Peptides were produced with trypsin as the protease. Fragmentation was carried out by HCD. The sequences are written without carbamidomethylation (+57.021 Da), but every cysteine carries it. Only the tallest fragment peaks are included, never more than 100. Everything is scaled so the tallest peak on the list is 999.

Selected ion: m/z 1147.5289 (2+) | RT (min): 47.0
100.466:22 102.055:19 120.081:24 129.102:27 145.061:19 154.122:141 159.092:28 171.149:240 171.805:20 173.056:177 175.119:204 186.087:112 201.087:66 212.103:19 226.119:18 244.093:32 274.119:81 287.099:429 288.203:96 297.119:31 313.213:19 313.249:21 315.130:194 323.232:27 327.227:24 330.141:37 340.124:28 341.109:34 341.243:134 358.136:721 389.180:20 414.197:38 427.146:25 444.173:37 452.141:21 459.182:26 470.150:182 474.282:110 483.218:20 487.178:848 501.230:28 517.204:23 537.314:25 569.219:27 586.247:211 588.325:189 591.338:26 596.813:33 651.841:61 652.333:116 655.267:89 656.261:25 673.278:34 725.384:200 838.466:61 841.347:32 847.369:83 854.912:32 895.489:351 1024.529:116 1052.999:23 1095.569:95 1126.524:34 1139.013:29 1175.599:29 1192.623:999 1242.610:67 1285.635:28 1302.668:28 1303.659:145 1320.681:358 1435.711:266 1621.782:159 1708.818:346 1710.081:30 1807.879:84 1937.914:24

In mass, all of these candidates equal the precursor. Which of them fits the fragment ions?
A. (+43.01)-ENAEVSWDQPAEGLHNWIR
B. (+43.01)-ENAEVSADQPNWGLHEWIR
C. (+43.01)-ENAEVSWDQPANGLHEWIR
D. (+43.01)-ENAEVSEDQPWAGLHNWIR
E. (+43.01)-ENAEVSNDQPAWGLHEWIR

Candidate A.

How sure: 90%
Fragment annotation: 102.055 is imm E, 145.061 is a1+, 159.092 is imm W, 173.056 is b1+, 175.119 is y1+, 186.087 is internal NA, 201.087 is internal AE, 226.119 is internal QP, 244.093 is internal DQ, 274.119 is internal SW, 287.099 is b2+, 288.203 is y2+, 297.119 is internal NAE-H2O, 315.130 is internal NAE, 330.141 is a3+, 340.124 is b3-H2O+, 341.109 is b3-NH3+, 358.136 is b3+, 414.197 is internal NAEV, 459.182 is a4+, 470.150 is b4-NH3+, 474.282 is y3+, 487.178 is b4+, 517.204 is internal SWDQ, 569.219 is b5-NH3+, 586.247 is b5+, 588.325 is y4+, 596.813 is y10++, 651.841 is y11-H2O++, 652.333 is y11-NH3++, 655.267 is b6-H2O+, 673.278 is b6+, 725.384 is y5+, 838.466 is y6+, 841.347 is b7-H2O+, 854.912 is y14++, 895.489 is y7+, 1024.529 is y8+, 1052.999 is y18-NH3++, 1095.569 is y9+, 1139.013 is prec-NH3++, 1175.599 is y10-NH3+, 1192.623 is y10+, 1302.668 is y11-H2O+, 1303.659 is y11-NH3+, 1320.681 is y11+, 1435.711 is y12+, 1621.782 is y13+, 1708.818 is y14+, 1807.879 is y15+